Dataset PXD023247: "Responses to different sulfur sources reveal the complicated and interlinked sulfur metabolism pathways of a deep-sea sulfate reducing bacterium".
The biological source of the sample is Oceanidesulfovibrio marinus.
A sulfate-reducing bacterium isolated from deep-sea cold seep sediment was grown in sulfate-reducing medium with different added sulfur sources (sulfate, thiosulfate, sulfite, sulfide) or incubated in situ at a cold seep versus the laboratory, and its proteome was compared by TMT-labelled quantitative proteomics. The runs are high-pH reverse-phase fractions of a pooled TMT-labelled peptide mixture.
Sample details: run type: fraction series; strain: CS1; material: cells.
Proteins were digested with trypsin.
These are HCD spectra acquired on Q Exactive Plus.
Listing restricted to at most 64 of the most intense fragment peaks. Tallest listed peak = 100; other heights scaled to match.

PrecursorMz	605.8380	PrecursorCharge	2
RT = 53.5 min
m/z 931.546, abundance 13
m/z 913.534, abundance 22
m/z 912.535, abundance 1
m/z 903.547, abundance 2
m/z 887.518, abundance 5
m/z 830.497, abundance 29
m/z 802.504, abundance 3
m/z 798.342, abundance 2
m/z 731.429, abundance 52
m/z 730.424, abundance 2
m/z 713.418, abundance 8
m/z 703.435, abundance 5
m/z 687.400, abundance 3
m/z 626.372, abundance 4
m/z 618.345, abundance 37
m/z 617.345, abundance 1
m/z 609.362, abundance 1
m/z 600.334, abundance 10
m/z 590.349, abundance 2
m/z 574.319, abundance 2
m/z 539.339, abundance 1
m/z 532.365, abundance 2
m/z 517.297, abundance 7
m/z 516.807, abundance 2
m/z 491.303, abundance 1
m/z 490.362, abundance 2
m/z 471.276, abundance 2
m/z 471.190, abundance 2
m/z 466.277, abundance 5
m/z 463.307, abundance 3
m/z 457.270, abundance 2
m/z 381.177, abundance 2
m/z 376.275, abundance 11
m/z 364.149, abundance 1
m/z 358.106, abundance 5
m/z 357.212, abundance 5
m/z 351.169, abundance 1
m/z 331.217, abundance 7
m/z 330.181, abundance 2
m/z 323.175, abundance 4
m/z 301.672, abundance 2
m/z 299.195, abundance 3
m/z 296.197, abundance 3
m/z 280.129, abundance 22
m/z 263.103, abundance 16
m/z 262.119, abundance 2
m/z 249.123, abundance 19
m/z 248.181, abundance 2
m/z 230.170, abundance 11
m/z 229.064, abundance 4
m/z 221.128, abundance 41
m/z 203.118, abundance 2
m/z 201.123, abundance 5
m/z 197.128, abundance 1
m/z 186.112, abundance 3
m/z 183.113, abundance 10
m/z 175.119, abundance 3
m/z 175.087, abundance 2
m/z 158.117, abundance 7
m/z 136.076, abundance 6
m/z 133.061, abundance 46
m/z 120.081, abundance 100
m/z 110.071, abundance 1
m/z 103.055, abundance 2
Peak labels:
immonium F	120.081
b4	731.429
y1	133.061
int(TF-28)	221.128
b3	618.345
b5	830.497
y2	280.129
b6-18	913.534
int(TF)	249.123
y2-17	263.103
b6	931.546
tag ion	230.170
int(VT-18)	183.113
b3-18	600.334
b4-18	713.418
b2	517.297
b1	331.217
int(VT)	201.123
a4	703.435
a5	802.504
y3	381.177
a3	590.349
a6	903.547
y2-18	262.119
y3-17	364.149
Peptide: (tmt)-TWTLVTFN
Confidence: 0.99
Mods: a TMT 6/10/11-plex tag on the N-terminus
Formula: C55[13C]4H88N11[15N]O15
Intensity explained: 80%
Bonds covered: 7 of 7
Peptide ends: one end was not made by the enzyme